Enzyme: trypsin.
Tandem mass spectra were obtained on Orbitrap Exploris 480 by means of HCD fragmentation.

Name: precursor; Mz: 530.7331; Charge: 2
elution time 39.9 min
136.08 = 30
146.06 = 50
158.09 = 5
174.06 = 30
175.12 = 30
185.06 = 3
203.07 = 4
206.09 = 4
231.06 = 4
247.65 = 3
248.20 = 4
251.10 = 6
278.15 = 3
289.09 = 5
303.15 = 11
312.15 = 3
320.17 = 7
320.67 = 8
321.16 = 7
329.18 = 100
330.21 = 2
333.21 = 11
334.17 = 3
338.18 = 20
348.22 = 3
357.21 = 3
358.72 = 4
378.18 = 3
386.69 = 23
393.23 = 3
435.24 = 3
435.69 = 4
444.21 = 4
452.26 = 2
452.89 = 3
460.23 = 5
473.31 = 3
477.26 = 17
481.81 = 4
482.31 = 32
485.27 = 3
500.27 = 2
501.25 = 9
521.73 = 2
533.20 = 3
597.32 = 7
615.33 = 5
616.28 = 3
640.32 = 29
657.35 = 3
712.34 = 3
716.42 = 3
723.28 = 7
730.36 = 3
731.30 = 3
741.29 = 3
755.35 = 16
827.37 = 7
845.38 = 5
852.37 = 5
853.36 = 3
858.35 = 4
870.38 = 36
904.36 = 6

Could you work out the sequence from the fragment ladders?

The precursor at m/z 530.7331, charge 2+, has a neutral mass of 1059.452 Da.

Stepping through the y ions from the C-terminus, beginning from water plus a proton (19.018):
y1 175.12: +156.10 = R
y2 338.18: +163.06 = Y
y4 657.35: +319.17 = a gap that could be R + Y
Final y -> MH+: 403.11 = an open gap

b series from the N-terminal end, starting value H+ (1.007):
b1 174.06: +173.05 = M with the terminal +42.01
b2 289.09: +115.03 = D
b(n) 723.28: +434.19 = an open gap
Subtract the last b ion from the whole peptide (MH+, less water): 319.17 = a gap that could be R + Y

Between the cleavages of b 289.09 and y 657.35, by the precursor mass: 115.03 = D

That gives [+42.0106]-MDD[gap 319.17]YR; these steps do not settle the rest.

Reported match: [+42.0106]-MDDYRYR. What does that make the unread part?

YR weighs 319.164, for the gap of 319.17.
Total: 1059.444 Da calculated, 1059.452 Da from the precursor.

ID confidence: 0.99
Peaks accounted for:
mz,ion
136.08,imm. Y
146.06,a(1)+
158.09,y(1)-NH3+
174.06,b(1)+
175.12,y(1)+
203.07,int(DD-CO)
231.06,int(DD)
289.09,b(2)+
320.17,y(2)-H2O+
320.67,y(4)-NH3++
321.16,y(2)-NH3+
329.18,y(4)++
338.18,y(2)+
378.18,y(5)-NH3++
386.69,y(5)++
435.69,y(6)-NH3++
444.21,y(6)++
477.26,y(3)-NH3+
521.73,precursor-H2O++
640.32,y(4)-NH3+
657.35,y(4)+
723.28,b(5)+
755.35,y(5)-NH3+
870.38,y(6)-NH3+